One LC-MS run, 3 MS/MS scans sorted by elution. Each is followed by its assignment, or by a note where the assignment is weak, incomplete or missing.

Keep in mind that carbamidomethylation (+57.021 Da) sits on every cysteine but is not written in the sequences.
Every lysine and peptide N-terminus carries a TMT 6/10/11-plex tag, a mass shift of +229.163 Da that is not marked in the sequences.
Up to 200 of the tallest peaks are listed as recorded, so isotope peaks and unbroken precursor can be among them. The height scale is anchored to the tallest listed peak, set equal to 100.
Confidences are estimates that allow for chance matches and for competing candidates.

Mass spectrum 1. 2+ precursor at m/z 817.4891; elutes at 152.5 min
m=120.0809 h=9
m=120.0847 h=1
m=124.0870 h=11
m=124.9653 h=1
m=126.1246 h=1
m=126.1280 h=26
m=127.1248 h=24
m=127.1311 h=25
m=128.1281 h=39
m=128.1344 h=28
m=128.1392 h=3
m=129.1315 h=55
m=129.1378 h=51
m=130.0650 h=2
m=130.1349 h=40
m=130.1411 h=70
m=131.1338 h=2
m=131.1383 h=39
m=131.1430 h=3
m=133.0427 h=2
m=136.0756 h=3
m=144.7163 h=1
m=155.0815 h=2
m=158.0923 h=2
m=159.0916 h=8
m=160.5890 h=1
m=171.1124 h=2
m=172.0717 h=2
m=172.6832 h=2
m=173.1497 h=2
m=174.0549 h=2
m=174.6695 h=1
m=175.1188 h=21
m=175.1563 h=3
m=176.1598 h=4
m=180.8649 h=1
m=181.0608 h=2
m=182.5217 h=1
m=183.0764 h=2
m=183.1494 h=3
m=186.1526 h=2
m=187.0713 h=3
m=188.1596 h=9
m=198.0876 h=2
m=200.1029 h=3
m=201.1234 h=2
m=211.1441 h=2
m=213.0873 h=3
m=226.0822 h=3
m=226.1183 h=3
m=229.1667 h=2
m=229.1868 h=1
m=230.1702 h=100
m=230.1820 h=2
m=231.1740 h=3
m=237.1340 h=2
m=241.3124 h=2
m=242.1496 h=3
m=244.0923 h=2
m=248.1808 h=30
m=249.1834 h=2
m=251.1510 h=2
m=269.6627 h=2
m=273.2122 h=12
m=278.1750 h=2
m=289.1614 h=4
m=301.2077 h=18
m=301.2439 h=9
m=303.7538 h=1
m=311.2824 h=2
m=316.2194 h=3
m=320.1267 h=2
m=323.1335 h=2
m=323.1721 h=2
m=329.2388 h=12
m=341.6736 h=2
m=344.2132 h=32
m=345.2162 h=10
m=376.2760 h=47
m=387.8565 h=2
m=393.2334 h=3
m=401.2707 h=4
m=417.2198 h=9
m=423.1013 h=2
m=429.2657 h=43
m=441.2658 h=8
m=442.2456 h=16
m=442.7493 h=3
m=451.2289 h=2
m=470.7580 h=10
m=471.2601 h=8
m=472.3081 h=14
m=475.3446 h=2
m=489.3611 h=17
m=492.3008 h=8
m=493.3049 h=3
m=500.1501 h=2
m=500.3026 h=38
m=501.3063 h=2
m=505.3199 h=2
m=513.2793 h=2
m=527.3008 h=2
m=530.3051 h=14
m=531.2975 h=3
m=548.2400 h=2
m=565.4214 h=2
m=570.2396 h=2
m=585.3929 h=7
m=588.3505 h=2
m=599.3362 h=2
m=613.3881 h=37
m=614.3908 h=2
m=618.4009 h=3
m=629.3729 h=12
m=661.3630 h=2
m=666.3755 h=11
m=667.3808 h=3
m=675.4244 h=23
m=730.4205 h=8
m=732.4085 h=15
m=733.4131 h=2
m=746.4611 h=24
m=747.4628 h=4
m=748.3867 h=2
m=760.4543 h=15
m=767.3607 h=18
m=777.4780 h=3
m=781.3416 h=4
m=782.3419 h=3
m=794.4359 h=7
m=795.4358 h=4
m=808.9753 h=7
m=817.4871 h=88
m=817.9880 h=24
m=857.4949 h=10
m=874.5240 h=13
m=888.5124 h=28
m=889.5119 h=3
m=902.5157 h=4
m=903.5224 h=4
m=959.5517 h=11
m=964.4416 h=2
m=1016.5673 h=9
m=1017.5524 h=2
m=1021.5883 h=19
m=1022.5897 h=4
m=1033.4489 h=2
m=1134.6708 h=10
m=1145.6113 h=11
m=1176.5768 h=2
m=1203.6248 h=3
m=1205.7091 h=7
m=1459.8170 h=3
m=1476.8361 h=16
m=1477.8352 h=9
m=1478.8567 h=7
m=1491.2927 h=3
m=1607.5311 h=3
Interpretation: AQALFQAGELK (99%)
Assignments:
- immonium F, 120.0809
- reporter, 126.1246
- reporter, 126.1280
- reporter, 127.1248
- reporter, 127.1311
- reporter, 128.1281
- reporter, 128.1344
- reporter, 128.1392
- reporter, 129.1315
- reporter, 129.1378
- reporter, 130.1349
- reporter, 130.1411
- reporter, 131.1338
- reporter, 131.1383
- reporter, 131.1430
- int. GE, 187.0713
- int. QA, 200.1029
- cleaved tag, 230.1702
- cleaved tag+i, 231.1740
- a1, 273.2122
- b1, 301.2077
- y1, 376.2760
- a2, 401.2707
- b2, 429.2657
- a3, 472.3081
- y2, 489.3611
- b3, 500.3026
- b3+i, 501.3063
- a4, 585.3929
- b4, 613.3881
- b4+i, 614.3908
- y3, 618.4009
- y4, 675.4244
- y5, 746.4611
- y5+i, 747.4628
- b5, 760.4543
- precursor-NH3²⁺, 808.9753
- precursor²⁺, 817.4871
- precursor²⁺+i, 817.9880
- y6-NH3, 857.4949
- y6, 874.5240
- b6, 888.5124
- b6+i, 889.5119
- b7, 959.5517
- b8, 1016.5673
- y7, 1021.5883
- y7+i, 1022.5897
- y8, 1134.6708
- b9, 1145.6113
- y9, 1205.7091

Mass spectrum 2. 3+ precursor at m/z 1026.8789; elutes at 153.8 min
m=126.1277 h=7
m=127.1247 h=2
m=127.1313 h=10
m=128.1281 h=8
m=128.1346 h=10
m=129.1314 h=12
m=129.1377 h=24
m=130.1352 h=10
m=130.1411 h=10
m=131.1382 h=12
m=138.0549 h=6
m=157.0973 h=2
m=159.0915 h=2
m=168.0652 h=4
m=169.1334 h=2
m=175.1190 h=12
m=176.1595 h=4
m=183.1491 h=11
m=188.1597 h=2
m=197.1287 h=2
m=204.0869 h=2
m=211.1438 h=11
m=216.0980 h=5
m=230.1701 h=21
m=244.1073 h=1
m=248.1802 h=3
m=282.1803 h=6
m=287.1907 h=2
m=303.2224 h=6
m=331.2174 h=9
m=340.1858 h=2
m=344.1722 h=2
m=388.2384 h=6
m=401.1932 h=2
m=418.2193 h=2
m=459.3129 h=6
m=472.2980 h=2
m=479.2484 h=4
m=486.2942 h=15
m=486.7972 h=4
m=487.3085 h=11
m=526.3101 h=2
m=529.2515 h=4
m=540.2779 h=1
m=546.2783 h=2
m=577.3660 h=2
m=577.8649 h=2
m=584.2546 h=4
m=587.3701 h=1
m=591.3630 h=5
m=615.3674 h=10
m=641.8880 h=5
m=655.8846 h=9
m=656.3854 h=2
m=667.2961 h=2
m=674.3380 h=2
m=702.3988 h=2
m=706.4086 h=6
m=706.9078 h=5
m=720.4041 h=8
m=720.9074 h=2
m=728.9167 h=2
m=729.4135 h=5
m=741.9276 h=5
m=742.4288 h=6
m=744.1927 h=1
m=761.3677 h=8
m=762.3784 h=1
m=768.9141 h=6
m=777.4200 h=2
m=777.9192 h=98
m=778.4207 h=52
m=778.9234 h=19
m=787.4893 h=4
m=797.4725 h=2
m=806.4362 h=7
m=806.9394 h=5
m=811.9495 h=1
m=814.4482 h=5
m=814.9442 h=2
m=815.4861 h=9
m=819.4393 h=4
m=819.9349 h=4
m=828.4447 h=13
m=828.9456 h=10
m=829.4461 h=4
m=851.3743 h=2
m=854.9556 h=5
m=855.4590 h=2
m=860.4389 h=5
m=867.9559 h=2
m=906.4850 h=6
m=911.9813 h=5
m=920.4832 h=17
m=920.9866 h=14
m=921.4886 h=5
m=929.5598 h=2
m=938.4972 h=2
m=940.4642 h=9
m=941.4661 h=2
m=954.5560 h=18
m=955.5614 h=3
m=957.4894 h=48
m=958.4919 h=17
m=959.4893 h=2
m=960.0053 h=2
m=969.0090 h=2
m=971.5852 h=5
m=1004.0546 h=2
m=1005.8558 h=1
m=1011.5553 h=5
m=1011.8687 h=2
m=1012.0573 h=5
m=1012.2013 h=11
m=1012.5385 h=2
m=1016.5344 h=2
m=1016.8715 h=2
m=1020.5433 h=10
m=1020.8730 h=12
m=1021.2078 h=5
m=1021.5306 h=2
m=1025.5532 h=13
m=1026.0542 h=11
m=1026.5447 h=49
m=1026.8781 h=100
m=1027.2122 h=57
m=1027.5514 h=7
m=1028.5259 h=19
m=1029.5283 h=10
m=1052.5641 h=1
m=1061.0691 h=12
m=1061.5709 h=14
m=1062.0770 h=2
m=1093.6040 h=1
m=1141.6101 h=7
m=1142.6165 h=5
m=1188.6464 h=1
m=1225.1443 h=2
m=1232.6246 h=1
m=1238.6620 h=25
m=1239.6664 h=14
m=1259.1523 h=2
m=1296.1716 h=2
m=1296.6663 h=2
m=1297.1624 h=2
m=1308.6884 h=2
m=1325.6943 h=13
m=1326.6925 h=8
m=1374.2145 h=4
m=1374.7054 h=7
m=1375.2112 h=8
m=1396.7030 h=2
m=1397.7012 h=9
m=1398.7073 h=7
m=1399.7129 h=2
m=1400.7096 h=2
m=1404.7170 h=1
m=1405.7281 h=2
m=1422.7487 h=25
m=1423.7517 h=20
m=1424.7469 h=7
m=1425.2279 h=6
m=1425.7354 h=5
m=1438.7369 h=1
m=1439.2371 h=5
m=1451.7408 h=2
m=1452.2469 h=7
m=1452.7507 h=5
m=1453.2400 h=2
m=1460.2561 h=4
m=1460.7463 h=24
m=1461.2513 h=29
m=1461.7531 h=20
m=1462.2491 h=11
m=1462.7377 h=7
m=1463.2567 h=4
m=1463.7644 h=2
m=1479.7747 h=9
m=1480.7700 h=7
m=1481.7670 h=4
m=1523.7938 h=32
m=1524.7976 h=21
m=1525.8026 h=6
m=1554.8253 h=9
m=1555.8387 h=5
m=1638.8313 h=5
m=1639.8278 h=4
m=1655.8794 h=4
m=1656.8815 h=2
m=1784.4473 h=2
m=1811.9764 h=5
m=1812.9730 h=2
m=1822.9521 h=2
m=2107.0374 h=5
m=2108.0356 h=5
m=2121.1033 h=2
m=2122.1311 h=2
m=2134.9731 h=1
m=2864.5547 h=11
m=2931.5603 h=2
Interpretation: TGVQSLRPLEEDTPSPLAPVSQQGWR selected as M+1 (99%)
Assignments:
- reporter, 126.1277
- reporter, 127.1247
- reporter, 127.1313
- reporter, 128.1281
- reporter, 128.1346
- reporter, 129.1314
- reporter, 129.1377
- reporter, 130.1352
- reporter, 130.1411
- reporter, 131.1382
- int. GV, 157.0973
- immonium W, 159.0915
- int. PV-CO, 169.1334
- y1, 175.1190
- int. PL-CO, 183.1491
- int. PV, 197.1287
- int. PL, 211.1438
- int. QS, 216.0980
- cleaved tag, 230.1701
- int. GW, 244.1073
- int. PLA, 282.1803
- a1, 303.2224
- b1, 331.2174
- int. PLE, 340.1858
- y2-NH3, 344.1722
- b2, 388.2384
- y3-NH3, 401.1932
- y3, 418.2193
- a3, 459.3129
- y8²⁺, 479.2484
- b7²⁺, 486.2942
- b7²⁺+i, 486.7972
- b3, 487.3085
- b8-NH3²⁺, 526.3101
- y4-NH3, 529.2515
- int. PVSQQ, 540.2779
- y4, 546.2783
- int. PLEED, 584.2546
- a4, 587.3701
- b9²⁺, 591.3630
- b4, 615.3674
- b10²⁺, 655.8846
- b10²⁺+i, 656.3854
- y5, 674.3380
- b5, 702.3988
- b11²⁺, 720.4041
- b11²⁺+i, 720.9074
- y6, 761.3677
- b12-H2O²⁺, 768.9141
- b12²⁺, 777.9192
- b12²⁺+i, 778.4207
- b12²⁺+2i, 778.9234
- a6, 787.4893
- b6-H2O, 797.4725
- b6, 815.4861
- b13-H2O²⁺, 819.4393
- b13-NH3²⁺, 819.9349
- b13²⁺, 828.4447
- b13²⁺+i, 828.9456
- b13²⁺+2i, 829.4461
- y7, 860.4389
- b14-H2O²⁺, 867.9559
- b15-NH3²⁺, 911.9813
- b15²⁺, 920.4832
- b15²⁺+i, 920.9866
- b15²⁺+2i, 921.4886
- y8-NH3, 940.4642
- y8-NH3+i, 941.4661
- b7-NH3, 954.5560
- b7-NH3+i, 955.5614
- y8, 957.4894
- y8+i, 958.4919
- y8+2i, 959.4893
- b16-H2O²⁺, 960.0053
- b16²⁺, 969.0090
- b7, 971.5852
- precursor-H2O³⁺, 1020.5433
- precursor-H2O³⁺+i, 1020.8730
- precursor-H2O³⁺+2i, 1021.2078
- precursor³⁺, 1026.5447
- precursor³⁺+i, 1026.8781
- precursor³⁺+2i, 1027.2122
- precursor³⁺+3i, 1027.5514
- y9, 1028.5259
- y9+i, 1029.5283
- b18-NH3²⁺, 1052.5641
- b18²⁺, 1061.0691
- b18²⁺+i, 1061.5709
- b18²⁺+2i, 1062.0770
- y10, 1141.6101
- y10+i, 1142.6165
- y11, 1238.6620
- y11+i, 1239.6664
- y23²⁺, 1296.1716
- y23²⁺+i, 1296.6663
- y23²⁺+2i, 1297.1624
- y12, 1325.6943
- y12+i, 1326.6925
- y25²⁺, 1374.2145
- y25²⁺+i, 1374.7054
- y25²⁺+2i, 1375.2112
- y13-NH3, 1405.7281
- y13, 1422.7487
- y13+i, 1423.7517
- y13+2i, 1424.7469
- b25²⁺, 1452.2469
- b25²⁺+i, 1452.7507
- b25²⁺+2i, 1453.2400
- y14, 1523.7938
- y14+i, 1524.7976
- y14+2i, 1525.8026
- b12, 1554.8253
- b12+i, 1555.8387
- y15, 1638.8313
- y15+i, 1639.8278
- b13, 1655.8794
- b13+i, 1656.8815
- b15-NH3, 1822.9521
- y19, 2107.0374
- y19+i, 2108.0356

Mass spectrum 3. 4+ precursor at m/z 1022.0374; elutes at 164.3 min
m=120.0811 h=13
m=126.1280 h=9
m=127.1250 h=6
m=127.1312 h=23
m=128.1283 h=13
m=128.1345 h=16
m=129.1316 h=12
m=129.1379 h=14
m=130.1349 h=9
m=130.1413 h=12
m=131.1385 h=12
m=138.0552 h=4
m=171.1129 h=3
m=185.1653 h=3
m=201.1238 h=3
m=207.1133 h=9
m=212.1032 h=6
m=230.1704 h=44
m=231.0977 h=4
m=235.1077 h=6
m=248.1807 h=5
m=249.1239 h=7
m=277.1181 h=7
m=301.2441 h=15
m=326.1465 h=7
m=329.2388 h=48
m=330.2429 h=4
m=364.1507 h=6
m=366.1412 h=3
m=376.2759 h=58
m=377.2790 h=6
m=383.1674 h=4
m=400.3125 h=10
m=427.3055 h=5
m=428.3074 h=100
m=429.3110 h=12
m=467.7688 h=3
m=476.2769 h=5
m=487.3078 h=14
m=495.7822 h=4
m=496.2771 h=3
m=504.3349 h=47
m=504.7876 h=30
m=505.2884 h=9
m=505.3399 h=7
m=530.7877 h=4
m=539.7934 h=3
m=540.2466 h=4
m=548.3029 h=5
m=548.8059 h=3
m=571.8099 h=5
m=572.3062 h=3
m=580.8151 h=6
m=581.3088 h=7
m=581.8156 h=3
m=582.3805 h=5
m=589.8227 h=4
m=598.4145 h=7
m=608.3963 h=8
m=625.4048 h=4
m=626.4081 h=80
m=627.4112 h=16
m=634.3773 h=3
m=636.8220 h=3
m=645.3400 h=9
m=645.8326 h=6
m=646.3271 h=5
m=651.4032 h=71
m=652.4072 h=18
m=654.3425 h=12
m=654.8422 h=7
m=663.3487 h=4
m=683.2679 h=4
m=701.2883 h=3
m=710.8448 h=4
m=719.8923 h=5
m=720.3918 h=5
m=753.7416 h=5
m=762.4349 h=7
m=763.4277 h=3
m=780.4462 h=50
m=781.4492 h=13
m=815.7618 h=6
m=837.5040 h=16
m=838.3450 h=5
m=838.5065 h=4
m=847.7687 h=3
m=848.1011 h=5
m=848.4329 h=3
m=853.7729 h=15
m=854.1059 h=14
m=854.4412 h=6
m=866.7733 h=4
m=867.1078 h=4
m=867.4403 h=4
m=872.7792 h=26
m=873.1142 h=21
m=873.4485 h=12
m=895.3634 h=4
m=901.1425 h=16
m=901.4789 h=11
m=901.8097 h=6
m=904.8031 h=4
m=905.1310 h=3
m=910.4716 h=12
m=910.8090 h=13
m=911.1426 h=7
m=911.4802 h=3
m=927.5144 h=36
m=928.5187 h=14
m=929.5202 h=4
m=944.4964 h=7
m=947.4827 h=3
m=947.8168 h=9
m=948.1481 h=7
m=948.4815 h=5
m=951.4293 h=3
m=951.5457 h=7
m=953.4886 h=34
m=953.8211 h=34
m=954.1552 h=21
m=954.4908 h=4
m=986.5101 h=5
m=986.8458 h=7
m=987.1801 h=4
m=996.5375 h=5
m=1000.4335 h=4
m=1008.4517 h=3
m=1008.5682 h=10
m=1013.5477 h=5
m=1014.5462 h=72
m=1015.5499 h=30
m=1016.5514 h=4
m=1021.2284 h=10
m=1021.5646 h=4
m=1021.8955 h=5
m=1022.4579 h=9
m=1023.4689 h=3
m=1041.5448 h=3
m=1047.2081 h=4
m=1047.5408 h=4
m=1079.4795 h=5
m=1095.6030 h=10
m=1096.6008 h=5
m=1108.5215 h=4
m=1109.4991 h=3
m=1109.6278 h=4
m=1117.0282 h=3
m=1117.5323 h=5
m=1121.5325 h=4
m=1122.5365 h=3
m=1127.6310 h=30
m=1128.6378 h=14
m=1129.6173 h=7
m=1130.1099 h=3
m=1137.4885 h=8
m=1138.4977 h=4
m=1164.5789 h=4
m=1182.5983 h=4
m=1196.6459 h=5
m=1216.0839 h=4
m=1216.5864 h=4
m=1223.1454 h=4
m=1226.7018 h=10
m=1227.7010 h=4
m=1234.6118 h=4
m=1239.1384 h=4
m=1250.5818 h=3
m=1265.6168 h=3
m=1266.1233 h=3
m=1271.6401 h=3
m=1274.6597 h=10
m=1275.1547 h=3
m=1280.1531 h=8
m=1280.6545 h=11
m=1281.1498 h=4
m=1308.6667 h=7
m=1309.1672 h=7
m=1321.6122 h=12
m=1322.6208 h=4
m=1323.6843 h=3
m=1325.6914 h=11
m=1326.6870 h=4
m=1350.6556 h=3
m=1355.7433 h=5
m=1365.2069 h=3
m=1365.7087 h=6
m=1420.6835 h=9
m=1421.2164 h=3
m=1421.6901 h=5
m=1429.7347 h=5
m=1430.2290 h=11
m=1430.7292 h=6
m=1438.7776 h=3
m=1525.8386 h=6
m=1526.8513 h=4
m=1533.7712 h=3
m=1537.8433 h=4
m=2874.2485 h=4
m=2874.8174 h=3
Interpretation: VVPTPNNGSTELVALHRNEGEDGLEVLSFEFQK selected as M+1 (45%) or VVPTPNNGSTELVALHRN[Deamidated]EGEDGLEVLSFEFQK (35%) or VVPTPNNGSTELVALHR[Deamidated]NEGEDGLEVLSFEFQK (10%)
Assignments (top candidate):
- immonium F, 120.0811
- reporter, 126.1280
- reporter, 127.1250
- reporter, 127.1312
- reporter, 128.1283
- reporter, 128.1345
- reporter, 129.1316
- reporter, 129.1379
- reporter, 130.1349
- reporter, 130.1413
- reporter, 131.1385
- int. VA, 171.1129
- int. LS, 201.1238
- int. SF-CO, 207.1133
- int. PN, 212.1032
- cleaved tag, 230.1704
- int. TE, 231.0977
- int. SF, 235.1077
- int. FE-CO, 249.1239
- int. FE, 277.1181
- a1, 301.2441
- int. PNN, 326.1465
- b1, 329.2388
- b1+i, 330.2429
- int. SFE, 364.1507
- y1, 376.2759
- y1+i, 377.2790
- int. PNNG, 383.1674
- a2, 400.3125
- b2, 428.3074
- b2+i, 429.3110
- y2-NH3, 487.3078
- y2, 504.3349
- y2+i, 505.3399
- a4, 598.4145
- b4-H2O, 608.3963
- b4, 626.4081
- b4+i, 627.4112
- y3-NH3, 634.3773
- y3, 651.4032
- y3+i, 652.4072
- y4-H2O, 762.4349
- y11²⁺, 763.4277
- y4, 780.4462
- y4+i, 781.4492
- b6, 837.5040
- b6+i, 838.5065
- b22³⁺, 853.7729
- b22³⁺+i, 854.1059
- b22³⁺+2i, 854.4412
- b23³⁺, 872.7792
- b23³⁺+i, 873.1142
- b23³⁺+2i, 873.4485
- b24³⁺, 910.4716
- b24³⁺+i, 910.8090
- b24³⁺+2i, 911.1426
- b24³⁺+3i, 911.4802
- y5, 927.5144
- y5+i, 928.5187
- y5+2i, 929.5202
- b7, 951.5457
- b25³⁺, 953.4886
- b25³⁺+i, 953.8211
- b25³⁺+2i, 954.1552
- b25³⁺+3i, 954.4908
- b26³⁺, 986.5101
- b26³⁺+i, 986.8458
- b26³⁺+2i, 987.1801
- y6-H2O, 996.5375
- b8, 1008.5682
- y6, 1014.5462
- y6+i, 1015.5499
- y6+2i, 1016.5514
- b9, 1095.6030
- b9+i, 1096.6008
- y7-H2O, 1109.6278
- y7, 1127.6310
- y7+i, 1128.6378
- b19²⁺, 1129.6173
- b19²⁺+i, 1130.1099
- b10, 1196.6459
- y8, 1226.7018
- y8+i, 1227.7010
- b22-NH3²⁺, 1271.6401
- b22²⁺, 1280.1531
- b22²⁺+i, 1280.6545
- b22²⁺+2i, 1281.1498
- b23²⁺, 1308.6667
- b23²⁺+i, 1309.1672
- y21²⁺, 1323.6843
- b11, 1325.6914
- b11+i, 1326.6870
- y9, 1355.7433
- b24²⁺, 1365.2069
- b24²⁺+i, 1365.7087
- b25-NH3²⁺, 1421.2164
- b25²⁺, 1429.7347
- b25²⁺+i, 1430.2290
- b25²⁺+2i, 1430.7292
- b12, 1438.7776
- y11, 1525.8386
- y11+i, 1526.8513
- b13, 1537.8433

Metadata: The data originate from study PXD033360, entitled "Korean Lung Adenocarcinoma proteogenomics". The sample comes from Homo sapiens. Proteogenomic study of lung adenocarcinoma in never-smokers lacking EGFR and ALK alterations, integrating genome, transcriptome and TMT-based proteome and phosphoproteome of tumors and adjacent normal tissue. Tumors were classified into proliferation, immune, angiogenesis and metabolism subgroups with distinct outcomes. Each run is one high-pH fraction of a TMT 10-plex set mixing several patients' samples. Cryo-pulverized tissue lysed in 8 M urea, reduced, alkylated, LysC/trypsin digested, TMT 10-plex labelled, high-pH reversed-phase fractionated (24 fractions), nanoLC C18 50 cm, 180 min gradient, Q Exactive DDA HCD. Sample conditions: material: lung tissue; clinical group: never-smoker lung adenocarcinoma without EGFR or ALK alteration; extract: tryptic peptides, high-pH reversed-phase fraction, global proteome; fraction: 15. The protease used was trypsin. Measured on Q Exactive (HCD).